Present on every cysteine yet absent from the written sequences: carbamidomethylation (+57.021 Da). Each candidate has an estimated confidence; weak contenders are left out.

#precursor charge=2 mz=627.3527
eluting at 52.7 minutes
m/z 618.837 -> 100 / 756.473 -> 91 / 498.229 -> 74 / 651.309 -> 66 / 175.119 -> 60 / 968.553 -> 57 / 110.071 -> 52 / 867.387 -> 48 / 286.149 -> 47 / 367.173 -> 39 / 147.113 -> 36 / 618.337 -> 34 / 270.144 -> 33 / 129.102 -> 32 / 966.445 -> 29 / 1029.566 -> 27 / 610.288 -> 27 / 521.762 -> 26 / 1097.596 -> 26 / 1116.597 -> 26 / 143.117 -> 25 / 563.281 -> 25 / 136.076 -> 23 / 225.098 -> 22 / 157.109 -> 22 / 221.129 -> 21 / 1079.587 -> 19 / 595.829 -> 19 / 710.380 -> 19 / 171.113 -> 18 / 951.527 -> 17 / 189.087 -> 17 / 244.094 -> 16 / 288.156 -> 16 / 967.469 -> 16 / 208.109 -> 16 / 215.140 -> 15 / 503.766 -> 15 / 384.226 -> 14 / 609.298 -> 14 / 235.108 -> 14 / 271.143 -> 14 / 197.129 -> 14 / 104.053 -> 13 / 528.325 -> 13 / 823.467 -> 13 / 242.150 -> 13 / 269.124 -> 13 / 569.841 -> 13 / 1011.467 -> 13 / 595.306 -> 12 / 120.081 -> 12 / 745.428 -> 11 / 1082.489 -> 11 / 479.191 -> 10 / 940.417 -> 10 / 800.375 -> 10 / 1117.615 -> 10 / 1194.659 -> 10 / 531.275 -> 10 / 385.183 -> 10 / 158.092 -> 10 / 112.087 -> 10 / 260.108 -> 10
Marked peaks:
y1 175.119
y7 756.473
y9 968.553
y10 1097.596
b2 286.149
b4 498.229
b6 710.380
b7 823.467
b8 951.527
b10 1079.587
y1-H2O 157.109
y1-NH3 158.092
b2-NH3 269.124
p-NH3++ 618.837
imm(R-NH3) 112.087
Candidate peptides:
1. REPDLVIQGAR (0.99)
Chemical formula: C53H92N18O17 | Calculated monoisotopic mass: 1252.6888 Da | Precursor mass error: +1.6 ppm | Explained intensity: 37% | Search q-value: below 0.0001 | Measured neutral mass: 1252.691 Da

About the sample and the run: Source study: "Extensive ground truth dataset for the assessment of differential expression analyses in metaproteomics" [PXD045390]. The digesting enzyme was trypsin. The instrument was Orbitrap Exploris 480, and the fragmentation method was HCD.